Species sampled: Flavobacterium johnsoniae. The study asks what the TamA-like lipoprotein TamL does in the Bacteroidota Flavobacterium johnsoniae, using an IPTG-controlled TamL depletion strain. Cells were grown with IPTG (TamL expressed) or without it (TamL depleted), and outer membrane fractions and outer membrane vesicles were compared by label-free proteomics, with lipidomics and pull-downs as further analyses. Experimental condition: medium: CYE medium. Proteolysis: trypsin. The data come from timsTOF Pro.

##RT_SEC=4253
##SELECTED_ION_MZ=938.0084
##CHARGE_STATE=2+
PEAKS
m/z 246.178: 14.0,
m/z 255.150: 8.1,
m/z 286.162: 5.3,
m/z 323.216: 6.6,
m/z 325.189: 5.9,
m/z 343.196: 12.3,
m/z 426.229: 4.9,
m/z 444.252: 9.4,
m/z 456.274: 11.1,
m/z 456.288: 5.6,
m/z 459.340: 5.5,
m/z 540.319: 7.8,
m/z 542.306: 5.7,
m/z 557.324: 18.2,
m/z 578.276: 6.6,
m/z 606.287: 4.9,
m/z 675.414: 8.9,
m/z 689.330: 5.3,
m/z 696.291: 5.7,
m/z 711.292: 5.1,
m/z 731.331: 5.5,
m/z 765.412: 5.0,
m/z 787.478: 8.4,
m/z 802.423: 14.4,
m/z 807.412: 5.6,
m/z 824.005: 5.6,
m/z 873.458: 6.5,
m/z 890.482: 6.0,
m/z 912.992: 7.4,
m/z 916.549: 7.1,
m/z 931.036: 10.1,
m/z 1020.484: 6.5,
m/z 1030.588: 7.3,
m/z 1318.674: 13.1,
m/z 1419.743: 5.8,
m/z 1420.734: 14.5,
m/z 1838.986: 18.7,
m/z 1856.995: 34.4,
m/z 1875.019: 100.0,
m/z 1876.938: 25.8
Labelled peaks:
246.178  y2
787.478  y7
916.549  y8
1030.588  y9
1318.674  y12
1419.743  y13
802.423  y15++
343.196  b4
456.288  b5
557.324  b6
325.189  b4-H2O
Interpretation: GTIALTSNSNELSEIVVK (0.90)
Modified residues: none
Theoretical neutral mass: 1873.9997 Da
Precursor error: +1.4 ppm
Explained intensity: 24%
Bond coverage: 8 of 17
Measured neutral mass: 1874.002 Da
Peptide ends: one end was not made by the enzyme